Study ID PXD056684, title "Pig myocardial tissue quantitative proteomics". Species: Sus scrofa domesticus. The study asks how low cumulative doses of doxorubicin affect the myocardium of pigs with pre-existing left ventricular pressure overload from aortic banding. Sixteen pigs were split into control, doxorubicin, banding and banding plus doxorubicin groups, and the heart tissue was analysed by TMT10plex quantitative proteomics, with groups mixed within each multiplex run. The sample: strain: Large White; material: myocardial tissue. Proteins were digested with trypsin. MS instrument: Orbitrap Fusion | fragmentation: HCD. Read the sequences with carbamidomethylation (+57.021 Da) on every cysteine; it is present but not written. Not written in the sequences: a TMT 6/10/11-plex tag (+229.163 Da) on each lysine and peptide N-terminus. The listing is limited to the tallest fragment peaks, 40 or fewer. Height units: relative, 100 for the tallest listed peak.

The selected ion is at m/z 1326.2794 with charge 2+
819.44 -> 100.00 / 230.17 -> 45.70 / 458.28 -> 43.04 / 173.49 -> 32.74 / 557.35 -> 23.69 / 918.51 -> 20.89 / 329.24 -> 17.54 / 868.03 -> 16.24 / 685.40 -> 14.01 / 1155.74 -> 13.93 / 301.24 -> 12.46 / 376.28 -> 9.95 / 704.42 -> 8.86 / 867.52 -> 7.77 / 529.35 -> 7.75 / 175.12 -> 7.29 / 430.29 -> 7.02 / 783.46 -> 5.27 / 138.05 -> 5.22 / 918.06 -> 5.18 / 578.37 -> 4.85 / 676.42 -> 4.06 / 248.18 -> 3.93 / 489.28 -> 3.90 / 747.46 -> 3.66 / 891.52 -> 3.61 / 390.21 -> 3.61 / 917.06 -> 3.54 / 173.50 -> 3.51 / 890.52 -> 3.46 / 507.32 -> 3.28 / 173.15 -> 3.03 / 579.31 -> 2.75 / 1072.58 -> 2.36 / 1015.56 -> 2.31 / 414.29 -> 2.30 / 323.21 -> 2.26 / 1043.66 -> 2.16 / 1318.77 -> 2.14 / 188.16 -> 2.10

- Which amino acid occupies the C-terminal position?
  R, that is, arginine.

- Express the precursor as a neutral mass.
  M = (m/z − 1.00728) × 2 = 2650.544 Da.

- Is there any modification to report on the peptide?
  Negative.

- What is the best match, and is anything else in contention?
  VEVFDVPGPVLDLKPVVTNR
Confidence: 99%
Other contenders: none close

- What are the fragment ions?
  {"y1": 175.12, "cleaved tag": 230.17, "a1": 301.24, "b1": 329.24, "y3": 390.21, "a2": 430.29, "b2": 458.28, "y4": 489.28, "a3": 529.35, "b3": 557.35, "PGPVLD internal": 579.31, "a4": 676.42, "y6": 685.40, "b4": 704.42, "b5": 819.44, "y14^2": 867.52, "a6": 890.52, "a6 13C": 891.52, "y15^2": 917.06, "b6": 918.51, "b7": 1015.56, "b8": 1072.58, "y8": 1155.74}

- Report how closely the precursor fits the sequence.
  The error is -0.8 ppm relative to the theoretical m/z of 1326.2805.

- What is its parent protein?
  Titin (A0A480SN35), residues 9966 to 9985 (not unique: other genes encoding it, 19).

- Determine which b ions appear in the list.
  b1, b2, b3, b4, b5, b6, b7 and b8.